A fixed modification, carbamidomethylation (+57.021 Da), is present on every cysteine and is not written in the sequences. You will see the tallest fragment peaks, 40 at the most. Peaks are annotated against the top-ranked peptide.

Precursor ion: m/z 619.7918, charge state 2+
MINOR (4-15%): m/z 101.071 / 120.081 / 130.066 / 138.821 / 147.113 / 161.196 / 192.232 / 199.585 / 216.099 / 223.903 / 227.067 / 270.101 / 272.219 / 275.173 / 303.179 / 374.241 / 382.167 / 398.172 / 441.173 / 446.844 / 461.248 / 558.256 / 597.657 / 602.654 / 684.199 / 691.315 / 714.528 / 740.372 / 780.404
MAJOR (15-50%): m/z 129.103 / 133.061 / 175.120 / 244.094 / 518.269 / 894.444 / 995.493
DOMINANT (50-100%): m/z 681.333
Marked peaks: y1 175.12; y2 303.18; y4 461.25; y5 518.27; y6 681.33; y7 780.40; y8 894.44; y9 995.49; b2 244.09; b5 558.26; b2-NH3 227.07; b4-H2O 441.17; a2 216.10; imm Q 101.07
Suggested sequence: DQTNVYGSAQR (confidence 99%)
Modified residues: none | Monoisotopic mass: 1237.5687 Da | Precursor error: +0.3 ppm | Bond coverage: 8 of 10 | From protein: Heterogeneous nuclear ribonucleoprotein U-like protein 1 (HNRNPUL1, Q9BUJ2) | Residues: 505-515 | Measured neutral mass: 1237.569 Da

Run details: Organism of origin: Homo sapiens. Sample conditions: material: bladder tissue; method: LC-MS/MS, Q Exactive HF. Precursor fragmentation: HCD.